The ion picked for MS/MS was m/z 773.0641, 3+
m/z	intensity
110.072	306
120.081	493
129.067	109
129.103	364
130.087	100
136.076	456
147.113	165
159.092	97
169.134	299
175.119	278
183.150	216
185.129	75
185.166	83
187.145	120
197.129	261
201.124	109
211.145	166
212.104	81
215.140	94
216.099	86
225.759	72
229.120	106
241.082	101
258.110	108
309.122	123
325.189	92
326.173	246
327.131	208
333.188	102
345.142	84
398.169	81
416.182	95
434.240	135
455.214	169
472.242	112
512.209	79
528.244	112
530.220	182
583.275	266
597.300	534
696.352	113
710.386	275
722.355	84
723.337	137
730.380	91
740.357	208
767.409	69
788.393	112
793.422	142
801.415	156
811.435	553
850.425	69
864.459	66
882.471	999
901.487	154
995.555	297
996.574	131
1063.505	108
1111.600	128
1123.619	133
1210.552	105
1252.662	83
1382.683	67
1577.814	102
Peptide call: QSQ[+0.9840]ANPLPVEEQIATIYTGTR
Estimated probability: 0.65
Competing matches: Q[+0.9840]SQANPLPVEEQIATIYTGTR (0.20); QSQAN[+0.9840]PLPVEEQIATIYTGTR (0.10)
Too few site-determining ions to place the modification firmly.
Measured neutral mass: 2316.170 Da
Labelled peaks, assuming the first: 136.076 (immonium Y) | 169.134 (internal PV-CO) | 175.119 (y1) | 183.150 (internal PL-CO) | 185.129 (internal IA) | 187.145 (internal TI-CO) | 197.129 (internal PV) | 201.124 (internal VE-CO) | 211.145 (internal PL) | 212.104 (internal NP) | 215.140 (internal TI) | 216.099 (b2) | 229.120 (internal VE) | 258.110 (internal EQ) | 325.189 (internal NPL) | 326.173 (internal PVE) | 327.131 (b3-H2O) | 333.188 (y3) | 345.142 (b3) | 398.169 (b4-H2O) | 416.182 (b4) | 434.240 (y4) | 455.214 (internal PVEE) | 512.209 (b5-H2O) | 530.220 (b5) | 583.275 (internal PVEEQ) | 597.300 (y5) | 710.386 (y6) | 722.355 (b7-H2O) | 723.337 (b7-NH3) | 730.380 (y20(3+)) | 740.357 (b7) | 793.422 (y7-H2O) | 811.435 (y7) | 864.459 (y8-H2O) | 882.471 (y8) | 995.555 (y9) | 1123.619 (y10) | 1252.662 (y11) | 1577.814 (y14)

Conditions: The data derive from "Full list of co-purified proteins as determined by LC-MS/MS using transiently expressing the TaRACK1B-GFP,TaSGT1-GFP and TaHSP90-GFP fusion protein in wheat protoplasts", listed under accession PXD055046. Origin (species): Triticum aestivum. The sample: material: protoplasts; genotype: transient expression of TaSGT1-GFP; treatment: bait TaSGT1-GFP; time: 16 h after transfection; extract: immunoprecipitation eluate. Proteins were subjected to digestion with trypsin. These are HCD spectra.